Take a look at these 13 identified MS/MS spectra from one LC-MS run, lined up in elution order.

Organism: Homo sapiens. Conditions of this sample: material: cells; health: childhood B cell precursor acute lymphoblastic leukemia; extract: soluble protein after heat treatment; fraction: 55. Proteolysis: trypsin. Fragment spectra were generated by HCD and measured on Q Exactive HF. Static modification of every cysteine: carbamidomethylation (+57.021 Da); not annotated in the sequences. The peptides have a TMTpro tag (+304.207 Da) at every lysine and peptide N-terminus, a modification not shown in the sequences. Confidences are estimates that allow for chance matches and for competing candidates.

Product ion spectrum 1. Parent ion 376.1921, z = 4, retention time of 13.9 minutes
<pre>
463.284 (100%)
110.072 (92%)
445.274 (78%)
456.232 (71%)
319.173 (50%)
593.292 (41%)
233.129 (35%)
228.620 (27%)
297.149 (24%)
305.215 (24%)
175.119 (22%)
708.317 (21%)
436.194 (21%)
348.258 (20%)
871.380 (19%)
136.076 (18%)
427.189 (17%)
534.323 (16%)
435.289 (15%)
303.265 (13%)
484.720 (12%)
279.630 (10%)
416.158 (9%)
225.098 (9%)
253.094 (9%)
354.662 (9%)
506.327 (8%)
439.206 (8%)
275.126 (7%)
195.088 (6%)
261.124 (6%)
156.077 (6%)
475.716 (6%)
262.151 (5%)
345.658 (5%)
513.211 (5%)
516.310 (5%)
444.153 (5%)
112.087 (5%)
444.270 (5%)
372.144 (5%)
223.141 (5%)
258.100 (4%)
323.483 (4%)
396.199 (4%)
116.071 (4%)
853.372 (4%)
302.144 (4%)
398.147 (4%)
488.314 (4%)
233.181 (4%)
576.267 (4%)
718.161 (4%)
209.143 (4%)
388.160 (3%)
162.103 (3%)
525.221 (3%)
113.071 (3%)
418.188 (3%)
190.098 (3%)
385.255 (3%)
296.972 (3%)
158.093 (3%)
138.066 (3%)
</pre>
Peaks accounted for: 175.12 = y1 | 262.15 = y2 | 319.17 = y3 | 456.23 = y4 | 228.62 = y4++ | 593.29 = y5 | 297.15 = y5++ | 708.32 = y6 | 354.66 = y6++ | 871.38 = y7 | 436.19 = y7++ | 484.72 = y8++ | 323.48 = y8+++ | 463.28 = b2 | 534.32 = b3 | 158.09 = y1-NH3 | 302.14 = y3-NH3 | 439.21 = y4-NH3 | 576.27 = y5-NH3 | 345.66 = y6-H2O++ | 853.37 = y7-H2O | 427.19 = y7-H2O++ | 475.72 = y8-H2O++ | 445.27 = b2-H2O | 516.31 = b3-H2O | 348.26 = a1 | 435.29 = a2 | 506.33 = a3 | 195.09 = internal HG | 225.10 = internal N(deam)H-CO | 233.13 = internal PY-CO | 253.09 = internal N(deam)H | 261.12 = internal PY | 275.13 = internal HH | 416.16 = internal YN(deam)H | 513.21 = internal PYN(deam)H | 110.07 = immonium H | 112.09 = immonium R-NH3 | 136.08 = immonium Y | 305.22 = whole tag
Best hit: ASAPYN(deam)HHGSR
Reliability: 99%
Monoisotopic mass: 1500.7394 Da; Bond coverage: 9 of 10; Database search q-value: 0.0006; Observed mass: 1500.739 Da

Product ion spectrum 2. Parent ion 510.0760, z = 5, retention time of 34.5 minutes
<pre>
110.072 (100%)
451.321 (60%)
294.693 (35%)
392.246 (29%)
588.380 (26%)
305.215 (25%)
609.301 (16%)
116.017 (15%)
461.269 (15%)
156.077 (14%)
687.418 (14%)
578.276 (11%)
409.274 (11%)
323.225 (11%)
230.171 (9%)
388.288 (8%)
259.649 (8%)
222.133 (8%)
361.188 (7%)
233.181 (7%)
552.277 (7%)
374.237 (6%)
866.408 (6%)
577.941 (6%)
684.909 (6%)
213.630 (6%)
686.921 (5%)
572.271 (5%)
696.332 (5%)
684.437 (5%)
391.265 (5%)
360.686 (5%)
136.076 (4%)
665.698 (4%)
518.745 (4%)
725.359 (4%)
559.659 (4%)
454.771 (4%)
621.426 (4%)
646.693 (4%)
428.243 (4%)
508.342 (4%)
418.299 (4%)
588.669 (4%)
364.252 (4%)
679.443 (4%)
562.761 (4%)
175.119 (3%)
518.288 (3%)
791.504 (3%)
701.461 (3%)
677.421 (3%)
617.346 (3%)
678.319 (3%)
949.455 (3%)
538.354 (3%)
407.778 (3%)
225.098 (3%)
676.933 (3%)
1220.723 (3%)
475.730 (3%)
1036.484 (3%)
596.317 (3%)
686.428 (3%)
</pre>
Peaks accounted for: 451.32 = y1 | 588.38 = y2 | 294.69 = y2++ | 701.46 = y3 | 407.78 = y4++ | 617.35 = y13+++ | 392.25 = b1 | 552.28 = b2 | 609.30 = b3 | 696.33 = b4 | 866.41 = b13++ | 577.94 = b13+++ | 684.44 = y3-NH3 | 678.32 = b4-H2O | 364.25 = a1 | 225.10 = internal SH | 110.07 = immonium H | 305.22 = whole tag | 578.28 = b13+++ isotope
Best hit: SCGSSSHENRPLDLLHK isolated at M+1
Reliability: 99%
Monoisotopic mass: 2544.3364 Da; Bond coverage: 8 of 16; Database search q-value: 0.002; Observed mass: 2545.344 Da (M+1 peak)

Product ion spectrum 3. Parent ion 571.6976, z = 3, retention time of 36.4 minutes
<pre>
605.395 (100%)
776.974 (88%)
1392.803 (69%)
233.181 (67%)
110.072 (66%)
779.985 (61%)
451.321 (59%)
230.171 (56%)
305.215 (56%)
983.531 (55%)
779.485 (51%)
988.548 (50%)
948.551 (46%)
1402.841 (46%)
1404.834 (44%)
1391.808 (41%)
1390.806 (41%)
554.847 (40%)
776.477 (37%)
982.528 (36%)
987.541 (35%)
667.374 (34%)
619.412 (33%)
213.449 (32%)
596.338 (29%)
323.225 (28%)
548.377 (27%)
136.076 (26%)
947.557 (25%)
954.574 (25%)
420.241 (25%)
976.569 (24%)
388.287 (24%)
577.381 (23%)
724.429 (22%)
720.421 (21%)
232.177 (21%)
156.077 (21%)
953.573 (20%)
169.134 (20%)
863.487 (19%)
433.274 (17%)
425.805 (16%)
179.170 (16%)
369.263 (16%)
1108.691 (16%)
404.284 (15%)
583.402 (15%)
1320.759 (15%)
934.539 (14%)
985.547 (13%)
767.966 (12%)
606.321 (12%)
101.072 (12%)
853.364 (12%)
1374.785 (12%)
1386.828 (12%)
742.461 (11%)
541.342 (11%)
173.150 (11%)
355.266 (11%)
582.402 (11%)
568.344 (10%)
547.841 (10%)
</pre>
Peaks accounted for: 451.32 = y1 | 548.38 = y2 | 605.40 = y3 | 720.42 = y4 | 863.49 = y5 | 976.57 = y6 | 369.26 = b1++ | 425.81 = b2++ | 1108.69 = b4 | 554.85 = b4++ | 305.22 = whole tag
Best hit: KLE(me)DGPK
Reliability: 90%
Monoisotopic mass: 1712.0654 Da; Bond coverage: 6 of 6; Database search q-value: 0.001; Observed mass: 1712.071 Da

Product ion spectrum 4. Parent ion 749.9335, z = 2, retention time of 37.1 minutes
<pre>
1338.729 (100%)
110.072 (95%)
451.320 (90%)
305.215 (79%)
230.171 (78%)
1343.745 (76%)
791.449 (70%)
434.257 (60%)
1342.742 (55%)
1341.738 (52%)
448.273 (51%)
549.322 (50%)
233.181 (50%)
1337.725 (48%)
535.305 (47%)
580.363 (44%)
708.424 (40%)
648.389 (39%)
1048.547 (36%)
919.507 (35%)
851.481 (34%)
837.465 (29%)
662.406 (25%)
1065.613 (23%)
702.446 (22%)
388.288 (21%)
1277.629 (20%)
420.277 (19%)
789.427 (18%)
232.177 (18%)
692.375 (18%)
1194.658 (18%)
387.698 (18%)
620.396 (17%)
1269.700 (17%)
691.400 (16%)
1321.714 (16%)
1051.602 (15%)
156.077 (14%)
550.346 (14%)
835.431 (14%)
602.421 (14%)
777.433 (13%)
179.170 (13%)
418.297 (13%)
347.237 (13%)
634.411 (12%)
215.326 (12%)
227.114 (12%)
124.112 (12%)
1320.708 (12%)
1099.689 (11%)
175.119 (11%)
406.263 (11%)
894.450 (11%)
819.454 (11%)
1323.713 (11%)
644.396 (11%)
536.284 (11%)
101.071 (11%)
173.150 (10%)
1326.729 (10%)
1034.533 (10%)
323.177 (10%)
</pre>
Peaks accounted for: 451.32 = y1 | 580.36 = y2 | 708.42 = y3 | 837.47 = y4 | 1051.60 = y6 | 448.27 = b1 | 549.32 = b2 | 662.41 = b3 | 791.45 = b4 | 919.51 = b5 | 1048.55 = b6 | 691.40 = y3-NH3 | 819.45 = y4-H2O | 644.40 = b3-H2O | 420.28 = a1 | 634.41 = a3 | 101.07 = immonium Q | 305.22 = whole tag
Best hit: E(me)TIEQEK
Reliability: 85%
Monoisotopic mass: 1497.8536 Da; Bond coverage: 6 of 6; Observed mass: 1497.852 Da

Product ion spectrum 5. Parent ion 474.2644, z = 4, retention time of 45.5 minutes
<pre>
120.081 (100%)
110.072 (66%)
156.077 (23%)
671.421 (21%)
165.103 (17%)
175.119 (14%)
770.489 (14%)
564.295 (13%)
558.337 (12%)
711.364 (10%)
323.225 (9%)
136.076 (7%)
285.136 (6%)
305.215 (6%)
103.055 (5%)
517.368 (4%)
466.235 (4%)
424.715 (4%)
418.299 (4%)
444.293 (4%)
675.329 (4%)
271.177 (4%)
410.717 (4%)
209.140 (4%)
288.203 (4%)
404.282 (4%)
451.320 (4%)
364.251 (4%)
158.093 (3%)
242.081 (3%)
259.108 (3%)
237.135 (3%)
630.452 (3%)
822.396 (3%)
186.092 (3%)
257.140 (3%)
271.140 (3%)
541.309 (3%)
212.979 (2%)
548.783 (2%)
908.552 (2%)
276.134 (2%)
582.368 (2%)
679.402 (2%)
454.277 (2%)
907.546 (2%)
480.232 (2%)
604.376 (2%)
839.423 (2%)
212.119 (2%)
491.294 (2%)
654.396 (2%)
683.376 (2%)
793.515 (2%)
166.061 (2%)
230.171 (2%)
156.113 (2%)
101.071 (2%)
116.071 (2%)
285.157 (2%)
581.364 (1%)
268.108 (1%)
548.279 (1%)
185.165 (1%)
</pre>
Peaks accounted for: 175.12 = y1 | 288.20 = y2 | 444.29 = y4 | 558.34 = y5 | 671.42 = y6 | 770.49 = y7 | 907.55 = y8 | 454.28 = y8++ | 839.42 = b5 | 158.09 = y1-NH3 | 271.18 = y2-NH3 | 541.31 = y5-NH3 | 654.40 = y6-NH3 | 822.40 = b5-NH3 | 209.14 = internal HV-CO | 237.14 = internal HV | 257.14 = internal FH-CO | 271.14 = internal NGV | 285.14 = internal FH | 285.16 = internal ING | 101.07 = immonium Q | 110.07 = immonium H | 120.08 = immonium F | 305.22 = whole tag | 908.55 = y8 isotope
Best hit: FQSGDFHVINGVLR isolated at M+1
Reliability: 99%
Monoisotopic mass: 1892.0229 Da; Bond coverage: 8 of 13; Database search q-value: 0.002; Observed mass: 1893.028 Da (M+1 peak)

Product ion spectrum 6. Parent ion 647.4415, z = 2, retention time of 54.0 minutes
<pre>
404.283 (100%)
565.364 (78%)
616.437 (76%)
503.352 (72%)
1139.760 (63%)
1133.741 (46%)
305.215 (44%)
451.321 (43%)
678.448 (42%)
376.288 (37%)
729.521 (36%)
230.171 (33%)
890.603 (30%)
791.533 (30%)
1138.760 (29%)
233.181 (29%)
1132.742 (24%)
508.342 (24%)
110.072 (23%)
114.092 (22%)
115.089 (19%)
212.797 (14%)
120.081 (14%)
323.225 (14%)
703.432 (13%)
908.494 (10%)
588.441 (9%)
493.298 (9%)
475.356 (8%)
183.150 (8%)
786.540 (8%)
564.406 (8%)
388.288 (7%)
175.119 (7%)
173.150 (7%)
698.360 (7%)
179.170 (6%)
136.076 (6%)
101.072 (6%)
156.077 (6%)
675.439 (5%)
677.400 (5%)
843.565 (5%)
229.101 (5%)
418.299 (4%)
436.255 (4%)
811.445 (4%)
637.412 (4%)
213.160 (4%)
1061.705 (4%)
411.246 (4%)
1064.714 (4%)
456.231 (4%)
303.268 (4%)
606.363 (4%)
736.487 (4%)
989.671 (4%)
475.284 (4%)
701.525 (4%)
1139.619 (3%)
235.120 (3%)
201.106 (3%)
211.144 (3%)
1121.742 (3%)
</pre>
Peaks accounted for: 451.32 = y1 | 508.34 = y2 | 565.36 = y3 | 678.45 = y4 | 791.53 = y5 | 890.60 = y6 | 404.28 = b1 | 503.35 = b2 | 616.44 = b3 | 729.52 = b4 | 786.54 = b5 | 843.57 = b6 | 376.29 = a1 | 475.36 = a2 | 588.44 = a3 | 701.53 = a4 | 213.16 = internal VL | 305.22 = whole tag
Best hit: VVLIGGK
Reliability: 99%
Monoisotopic mass: 1292.8677 Da; Bond coverage: 6 of 6; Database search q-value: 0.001; Observed mass: 1292.868 Da

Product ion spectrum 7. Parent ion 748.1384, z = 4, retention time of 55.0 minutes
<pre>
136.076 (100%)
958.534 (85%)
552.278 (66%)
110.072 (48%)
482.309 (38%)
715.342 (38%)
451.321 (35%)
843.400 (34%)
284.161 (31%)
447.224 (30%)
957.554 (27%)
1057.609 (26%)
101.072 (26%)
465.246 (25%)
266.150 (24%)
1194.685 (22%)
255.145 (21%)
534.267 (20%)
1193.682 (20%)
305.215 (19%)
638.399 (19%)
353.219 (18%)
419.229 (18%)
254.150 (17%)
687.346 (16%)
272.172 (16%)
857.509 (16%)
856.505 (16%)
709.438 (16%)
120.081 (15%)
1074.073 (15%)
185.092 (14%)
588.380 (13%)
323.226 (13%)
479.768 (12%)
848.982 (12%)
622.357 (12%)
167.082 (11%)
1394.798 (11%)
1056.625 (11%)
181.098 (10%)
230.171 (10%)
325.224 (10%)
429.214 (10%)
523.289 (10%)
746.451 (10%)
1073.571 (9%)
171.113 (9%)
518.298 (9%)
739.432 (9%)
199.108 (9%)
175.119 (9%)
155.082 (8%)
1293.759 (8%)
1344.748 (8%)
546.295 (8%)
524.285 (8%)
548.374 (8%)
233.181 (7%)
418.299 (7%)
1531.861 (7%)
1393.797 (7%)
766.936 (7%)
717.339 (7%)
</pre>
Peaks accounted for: 175.12 = y1 | 272.17 = y2 | 482.31 = y4 | 638.40 = y6 | 709.44 = y7 | 856.51 = y8 | 957.55 = y9 | 1056.63 = y10 | 1193.68 = y11 | 1393.80 = y13 | 465.25 = b1 | 552.28 = b2 | 715.34 = b3 | 843.40 = b4 | 255.15 = y2-NH3 | 534.27 = b2-H2O | 524.29 = a2 | 687.35 = a3 | 171.11 = internal PT-CO | 181.10 = internal PT-H2O | 199.11 = internal PT | 254.15 = internal GVP | 419.23 = internal VTFA | 101.07 = immonium Q | 110.07 = immonium H | 120.08 = immonium F | 136.08 = immonium Y | 305.22 = whole tag | 857.51 = y8 isotope | 1194.69 = y11 isotope | 1394.80 = y13 isotope
Best hit: CSYQPTMEGVHTVHVTFAGVPIPR isolated at M+2
Reliability: 99%
Monoisotopic mass: 2986.5118 Da; Bond coverage: 14 of 23; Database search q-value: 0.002; Observed mass: 2988.524 Da (M+2 peak)

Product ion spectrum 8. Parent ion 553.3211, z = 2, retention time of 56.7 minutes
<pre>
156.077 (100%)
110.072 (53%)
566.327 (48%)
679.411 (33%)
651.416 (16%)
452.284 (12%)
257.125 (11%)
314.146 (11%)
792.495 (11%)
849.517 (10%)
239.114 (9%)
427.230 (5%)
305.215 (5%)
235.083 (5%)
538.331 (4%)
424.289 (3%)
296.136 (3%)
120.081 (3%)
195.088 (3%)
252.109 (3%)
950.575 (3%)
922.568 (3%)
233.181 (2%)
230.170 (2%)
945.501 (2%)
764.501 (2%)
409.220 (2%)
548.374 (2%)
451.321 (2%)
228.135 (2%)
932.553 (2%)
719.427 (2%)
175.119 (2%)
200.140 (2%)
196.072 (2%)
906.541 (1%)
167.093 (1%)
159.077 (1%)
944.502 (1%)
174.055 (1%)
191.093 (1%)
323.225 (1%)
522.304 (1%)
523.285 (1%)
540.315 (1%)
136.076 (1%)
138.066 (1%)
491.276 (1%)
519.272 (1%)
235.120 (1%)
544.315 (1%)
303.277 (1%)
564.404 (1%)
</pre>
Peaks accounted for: 156.08 = y1 | 257.13 = y2 | 314.15 = y3 | 427.23 = y4 | 540.32 = y5 | 452.28 = b1 | 566.33 = b2 | 679.41 = b3 | 792.50 = b4 | 849.52 = b5 | 138.07 = y1-H2O | 239.11 = y2-H2O | 296.14 = y3-H2O | 409.22 = y4-H2O | 522.30 = y5-H2O | 932.55 = b6-H2O | 424.29 = a1 | 538.33 = a2 | 651.42 = a3 | 764.50 = a4 | 544.32 = p-H2O++ | 159.08 = internal GT | 200.14 = internal NI-CO | 228.14 = internal NI | 110.07 = immonium H | 120.08 = immonium F | 305.22 = whole tag
Best hit: FNILGTH
Reliability: 99%
Monoisotopic mass: 1104.6252 Da; Bond coverage: 6 of 6; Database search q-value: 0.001; Observed mass: 1104.628 Da; Peptide ends: one end was not made by the enzyme

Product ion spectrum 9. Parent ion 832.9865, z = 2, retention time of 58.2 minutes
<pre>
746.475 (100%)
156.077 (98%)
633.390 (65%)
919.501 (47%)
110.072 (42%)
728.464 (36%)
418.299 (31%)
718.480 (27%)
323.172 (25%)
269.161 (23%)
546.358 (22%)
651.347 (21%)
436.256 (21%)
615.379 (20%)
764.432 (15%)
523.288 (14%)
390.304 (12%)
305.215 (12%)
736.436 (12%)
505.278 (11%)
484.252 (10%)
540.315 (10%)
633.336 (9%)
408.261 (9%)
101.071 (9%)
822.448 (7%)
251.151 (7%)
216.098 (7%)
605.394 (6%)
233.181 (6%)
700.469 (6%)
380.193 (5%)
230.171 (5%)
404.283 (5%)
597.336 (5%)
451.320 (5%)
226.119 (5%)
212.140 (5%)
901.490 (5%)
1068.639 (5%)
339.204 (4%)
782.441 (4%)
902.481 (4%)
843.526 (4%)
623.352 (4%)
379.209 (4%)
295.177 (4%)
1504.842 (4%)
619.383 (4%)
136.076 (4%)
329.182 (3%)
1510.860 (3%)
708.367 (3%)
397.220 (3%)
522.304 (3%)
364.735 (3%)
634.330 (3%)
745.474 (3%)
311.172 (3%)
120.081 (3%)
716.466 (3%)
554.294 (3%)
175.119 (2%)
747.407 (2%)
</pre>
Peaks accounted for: 156.08 = y1 | 269.16 = y2 | 397.22 = y3 | 484.25 = y4 | 597.34 = y5 | 822.45 = y7 | 919.50 = y8 | 418.30 = b1 | 546.36 = b2 | 633.39 = b3 | 746.48 = b4 | 843.53 = b5 | 1068.64 = b7 | 251.15 = y2-H2O | 379.21 = y3-H2O | 380.19 = y3-NH3 | 708.37 = y6-NH3 | 901.49 = y8-H2O | 902.48 = y8-NH3 | 615.38 = b3-H2O | 728.46 = b4-H2O | 390.30 = a1 | 605.39 = a3 | 718.48 = a4 | 216.10 = internal QS | 226.12 = internal PQ | 311.17 = internal QSI-H2O | 323.17 = internal PPQ | 329.18 = internal QSI | 339.20 = internal PQL | 436.26 = internal IPPQ | 523.29 = internal PPQLS | 554.29 = internal PQLSQ | 651.35 = internal PPQLSQ | 101.07 = immonium Q | 110.07 = immonium H | 305.22 = whole tag
Best hit: IQSIPPQLSQLH
Reliability: 99%
Monoisotopic mass: 1663.9582 Da; Bond coverage: 10 of 11; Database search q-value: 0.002; Observed mass: 1663.958 Da; Peptide ends: one end was not made by the enzyme

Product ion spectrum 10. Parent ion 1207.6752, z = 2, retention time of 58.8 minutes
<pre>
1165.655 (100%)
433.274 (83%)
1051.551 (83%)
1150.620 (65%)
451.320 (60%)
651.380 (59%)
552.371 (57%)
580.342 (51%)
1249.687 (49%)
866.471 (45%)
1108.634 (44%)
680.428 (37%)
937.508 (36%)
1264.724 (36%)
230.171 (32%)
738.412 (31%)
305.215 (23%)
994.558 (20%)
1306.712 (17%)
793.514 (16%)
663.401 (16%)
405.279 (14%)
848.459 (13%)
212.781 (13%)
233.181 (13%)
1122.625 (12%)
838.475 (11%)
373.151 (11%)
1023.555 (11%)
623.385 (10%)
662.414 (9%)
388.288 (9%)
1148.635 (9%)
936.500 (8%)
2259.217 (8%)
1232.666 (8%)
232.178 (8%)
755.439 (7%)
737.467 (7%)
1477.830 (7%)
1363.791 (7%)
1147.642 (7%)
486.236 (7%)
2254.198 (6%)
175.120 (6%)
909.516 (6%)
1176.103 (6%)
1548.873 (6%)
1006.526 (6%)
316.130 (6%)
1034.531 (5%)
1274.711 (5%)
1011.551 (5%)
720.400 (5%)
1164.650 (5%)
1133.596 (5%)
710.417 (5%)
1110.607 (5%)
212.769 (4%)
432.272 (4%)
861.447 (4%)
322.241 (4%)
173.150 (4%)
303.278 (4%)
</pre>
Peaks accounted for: 451.32 = y1 | 552.37 = y2 | 680.43 = y3 | 793.51 = y4 | 1108.63 = y6 | 1165.66 = y7 | 1264.72 = y8 | 1363.79 = y9 | 1477.83 = y10 | 1548.87 = y11 | 433.27 = b1 | 580.34 = b2 | 651.38 = b3 | 738.41 = b4 | 866.47 = b5 | 937.51 = b6 | 1051.55 = b7 | 1150.62 = b8 | 1249.69 = b9 | 1306.71 = b10 | 662.41 = y3-H2O | 663.40 = y3-NH3 | 994.56 = y5-NH3 | 1147.64 = y7-H2O | 1148.64 = y7-NH3 | 720.40 = b4-H2O | 848.46 = b5-H2O | 1034.53 = b7-NH3 | 1133.60 = b8-NH3 | 1232.67 = b9-NH3 | 405.28 = a1 | 623.39 = a3 | 710.42 = a4 | 838.48 = a5 | 909.52 = a6 | 1023.56 = a7 | 1122.63 = a8 | 316.13 = internal PW(diox) | 373.15 = internal GPW(diox) | 486.24 = internal GPW(diox)I | 305.22 = whole tag
Best hit: QFASQANVVGPW(diox)IQTK
Reliability: 90%
Monoisotopic mass: 2413.3251 Da; Bond coverage: 14 of 15; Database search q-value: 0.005; Observed mass: 2413.336 Da

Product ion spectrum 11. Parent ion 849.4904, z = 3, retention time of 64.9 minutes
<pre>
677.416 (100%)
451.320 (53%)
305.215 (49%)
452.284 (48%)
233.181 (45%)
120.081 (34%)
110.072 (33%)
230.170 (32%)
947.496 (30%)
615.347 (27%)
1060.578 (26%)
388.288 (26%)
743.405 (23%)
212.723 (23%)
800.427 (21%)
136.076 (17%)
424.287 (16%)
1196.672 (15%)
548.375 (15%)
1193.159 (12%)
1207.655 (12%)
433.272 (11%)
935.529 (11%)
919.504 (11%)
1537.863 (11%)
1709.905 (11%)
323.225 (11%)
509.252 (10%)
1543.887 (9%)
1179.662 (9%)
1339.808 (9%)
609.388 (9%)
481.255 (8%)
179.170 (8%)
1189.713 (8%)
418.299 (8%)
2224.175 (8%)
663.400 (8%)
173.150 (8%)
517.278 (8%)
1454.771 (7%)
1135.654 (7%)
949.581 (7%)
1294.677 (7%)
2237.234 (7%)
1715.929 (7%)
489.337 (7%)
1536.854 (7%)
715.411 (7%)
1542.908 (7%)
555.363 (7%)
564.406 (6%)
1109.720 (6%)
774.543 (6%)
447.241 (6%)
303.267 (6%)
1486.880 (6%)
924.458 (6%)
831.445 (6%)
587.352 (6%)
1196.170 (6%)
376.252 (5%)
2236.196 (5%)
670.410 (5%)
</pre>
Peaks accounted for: 451.32 = y1 | 677.42 = y3 | 1109.72 = y4 | 555.36 = y4++ | 1339.81 = y6 | 670.41 = y6++ | 1486.88 = y7 | 452.28 = b1 | 615.35 = b2 | 743.41 = b3 | 800.43 = b4 | 947.50 = b5 | 1060.58 = b6 | 1207.66 = b7 | 1294.68 = b8 | 935.53 = b10++ | 424.29 = a1 | 587.35 = a2 | 715.41 = a3 | 919.50 = a5 | 663.40 = internal SE(me)K | 120.08 = immonium F | 136.08 = immonium Y | 305.22 = whole tag
Best hit: FYQGFLFSE(me)KPEK
Reliability: 90%
Monoisotopic mass: 2545.4402 Da; Bond coverage: 11 of 12; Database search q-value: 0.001; Observed mass: 2545.449 Da

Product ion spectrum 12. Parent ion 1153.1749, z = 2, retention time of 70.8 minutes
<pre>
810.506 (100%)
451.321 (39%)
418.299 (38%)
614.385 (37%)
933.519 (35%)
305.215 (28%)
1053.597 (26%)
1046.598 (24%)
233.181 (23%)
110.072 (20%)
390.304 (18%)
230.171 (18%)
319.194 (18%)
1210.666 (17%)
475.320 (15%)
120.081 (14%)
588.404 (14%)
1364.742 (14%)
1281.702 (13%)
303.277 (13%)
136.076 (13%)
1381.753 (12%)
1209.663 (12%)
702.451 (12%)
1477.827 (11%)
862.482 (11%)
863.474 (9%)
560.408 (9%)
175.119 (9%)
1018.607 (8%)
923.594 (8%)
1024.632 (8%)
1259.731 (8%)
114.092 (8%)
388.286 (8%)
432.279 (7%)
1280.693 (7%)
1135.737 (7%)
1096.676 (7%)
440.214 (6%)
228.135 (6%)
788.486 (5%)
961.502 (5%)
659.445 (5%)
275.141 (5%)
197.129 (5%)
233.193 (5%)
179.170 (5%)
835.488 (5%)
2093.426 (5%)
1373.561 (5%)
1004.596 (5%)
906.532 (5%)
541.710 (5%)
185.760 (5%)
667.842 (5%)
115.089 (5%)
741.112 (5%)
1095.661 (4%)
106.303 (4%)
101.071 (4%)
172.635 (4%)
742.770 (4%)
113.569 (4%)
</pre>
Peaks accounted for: 451.32 = y1 | 614.39 = y2 | 810.51 = y4 | 923.59 = y5 | 1024.63 = y6 | 1095.66 = y7 | 418.30 = b1 | 475.32 = b2 | 588.40 = b3 | 702.45 = b4 | 862.48 = b5 | 933.52 = b6 | 1046.60 = b7 | 1209.66 = b8 | 1280.69 = b9 | 1381.75 = b10 | 1364.74 = b10-NH3 | 1477.83 = b11-NH3 | 390.30 = a1 | 560.41 = a3 | 1018.61 = a7 | 197.13 = internal PV | 228.14 = internal LN | 136.08 = immonium Y | 305.22 = whole tag | 1210.67 = b8 isotope | 1281.70 = b9 isotope
Best hit: LGLNCAIYATIPVYK isolated at M+1
Reliability: 99%
Monoisotopic mass: 2303.3209 Da; Bond coverage: 13 of 14; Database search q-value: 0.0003; Observed mass: 2304.335 Da (M+1 peak)

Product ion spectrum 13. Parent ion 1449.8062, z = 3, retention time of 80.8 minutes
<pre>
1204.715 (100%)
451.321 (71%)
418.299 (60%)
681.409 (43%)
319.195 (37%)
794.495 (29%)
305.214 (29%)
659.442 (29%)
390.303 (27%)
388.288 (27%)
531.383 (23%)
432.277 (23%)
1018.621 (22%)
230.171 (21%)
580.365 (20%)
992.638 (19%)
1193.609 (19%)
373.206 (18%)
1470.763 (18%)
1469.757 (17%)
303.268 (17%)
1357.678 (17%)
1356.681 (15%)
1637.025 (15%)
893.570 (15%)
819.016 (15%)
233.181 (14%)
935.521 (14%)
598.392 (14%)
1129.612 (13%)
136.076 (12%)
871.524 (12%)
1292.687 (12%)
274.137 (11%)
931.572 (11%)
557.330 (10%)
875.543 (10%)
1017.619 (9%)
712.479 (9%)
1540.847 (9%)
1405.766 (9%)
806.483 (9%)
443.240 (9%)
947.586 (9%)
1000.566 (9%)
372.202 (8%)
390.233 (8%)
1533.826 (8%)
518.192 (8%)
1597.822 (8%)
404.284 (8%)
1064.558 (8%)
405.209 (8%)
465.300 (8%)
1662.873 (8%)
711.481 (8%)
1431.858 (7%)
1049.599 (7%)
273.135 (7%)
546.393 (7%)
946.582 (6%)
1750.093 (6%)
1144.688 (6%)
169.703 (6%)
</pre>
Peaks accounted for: 451.32 = y1 | 580.37 = y2 | 681.41 = y3 | 794.50 = y4 | 893.57 = y5 | 992.64 = y6 | 1204.72 = y8 | 1637.03 = y9 | 819.02 = y9++ | 1750.09 = y10 | 875.54 = y10++ | 418.30 = b1 | 531.38 = b2 | 659.44 = b3 | 806.48 = b4 | 935.52 = b5 | 1064.56 = b6 | 1193.61 = b7 | 1356.68 = b8 | 1469.76 = b9 | 1597.82 = b10 | 871.52 = b5-CH4SO | 1000.57 = b6-CH4SO | 1129.61 = b7-CH4SO | 1405.77 = b9-CH4SO | 1533.83 = b10-CH4SO | 390.30 = a1 | 518.19 = internal LCED | 546.39 = internal LK | 136.08 = immonium Y | 305.21 = whole tag | 1357.68 = b8 isotope | 1470.76 = b9 isotope
Best hit: ILQM(ox)EEEYIQQLCEDIIQLKPDVVITEK isolated at M+1
Reliability: 95%
Monoisotopic mass: 4345.3622 Da; Bond coverage: 19 of 27; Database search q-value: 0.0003; Observed mass: 4346.397 Da (M+1 peak)